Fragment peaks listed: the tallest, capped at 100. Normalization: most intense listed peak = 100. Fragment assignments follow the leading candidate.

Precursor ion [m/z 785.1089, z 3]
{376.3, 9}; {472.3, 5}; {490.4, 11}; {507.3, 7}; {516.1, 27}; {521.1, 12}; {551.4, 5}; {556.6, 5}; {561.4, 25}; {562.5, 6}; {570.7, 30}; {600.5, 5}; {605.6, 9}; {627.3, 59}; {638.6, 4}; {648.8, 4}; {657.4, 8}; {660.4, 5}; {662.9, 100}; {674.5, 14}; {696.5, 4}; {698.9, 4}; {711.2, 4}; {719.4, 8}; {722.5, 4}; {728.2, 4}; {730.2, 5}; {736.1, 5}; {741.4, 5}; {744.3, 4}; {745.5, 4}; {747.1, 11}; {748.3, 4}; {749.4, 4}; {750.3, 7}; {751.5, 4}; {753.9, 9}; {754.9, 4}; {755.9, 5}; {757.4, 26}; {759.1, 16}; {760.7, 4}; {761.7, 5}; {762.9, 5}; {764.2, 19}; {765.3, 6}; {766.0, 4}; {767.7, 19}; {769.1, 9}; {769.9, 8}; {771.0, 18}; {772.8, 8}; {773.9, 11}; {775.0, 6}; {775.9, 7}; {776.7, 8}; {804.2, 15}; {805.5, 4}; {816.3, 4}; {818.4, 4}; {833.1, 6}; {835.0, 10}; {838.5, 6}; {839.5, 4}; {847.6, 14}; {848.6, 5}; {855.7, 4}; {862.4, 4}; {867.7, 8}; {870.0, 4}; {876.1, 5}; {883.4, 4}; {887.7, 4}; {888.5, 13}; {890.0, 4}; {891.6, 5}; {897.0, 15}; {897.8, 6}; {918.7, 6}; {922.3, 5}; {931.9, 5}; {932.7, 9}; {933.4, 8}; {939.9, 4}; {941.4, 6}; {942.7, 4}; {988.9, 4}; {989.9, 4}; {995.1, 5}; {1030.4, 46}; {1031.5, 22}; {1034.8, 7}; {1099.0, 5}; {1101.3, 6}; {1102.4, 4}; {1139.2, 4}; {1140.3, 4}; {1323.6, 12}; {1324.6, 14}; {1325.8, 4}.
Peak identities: 376.3 (y1), 490.4 (y2), 747.1 (y5), 933.4 (y7), 1030.4 (y8), 657.4 (y11++), 570.7 (b7++), 627.3 (b8++), 1323.6 (b9), 847.6 (b13++), 897.0 (b14++), 932.7 (b15++), 764.2 (a4), 516.1 (y8++ or b2-NH3), 561.4 (y3 or b7-H2O++), 804.2 (y6 or b12++), 748.3 (y5 isotope), 1031.5 (y8 isotope)
Best candidate: [+229.1629]-RFMQTFVLAPEGSVANK[+229.1629], 99%
Calculated mass: 2352.3030 Da
Precursor error: +0.8 ppm
Bonds covered: 10 of 16
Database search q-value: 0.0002
Species: Homo sapiens
Order not shown by the fragments: R1-F6, E11-G12

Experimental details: Taxon: Homo sapiens. The study tests whether modulating Wnt signalling (WNT3A, WNT4, WNT5A, WNT5B, WNT5A plus WNT5B, or the tankyrase inhibitor G007-LK) helps hiPSC-derived stage 7 insulin-producing cells mature toward adult human islets. Cells from three hiPSC lines at stages S6, S7 day 7, S7 day 14 and Wnt-modulated S7 cells, together with pooled adult human islets, were compared by TMT 11-plex global proteomics. Each LC-MS run is one basic-pH fraction of a multiplexed pool, so each run holds all conditions. Conditions of this sample: run type: fraction series; material: hiPSC-derived pancreatic endocrine cells and adult pancreatic islets (mixed in TMT pool); extract: basic pH reversed-phase peptide fraction. The sample was digested using trypsin. Acquisition details: instrument Orbitrap Fusion, fragmentation CID. Low-resolution MS/MS; allow 0.5 m/z on fragment masses.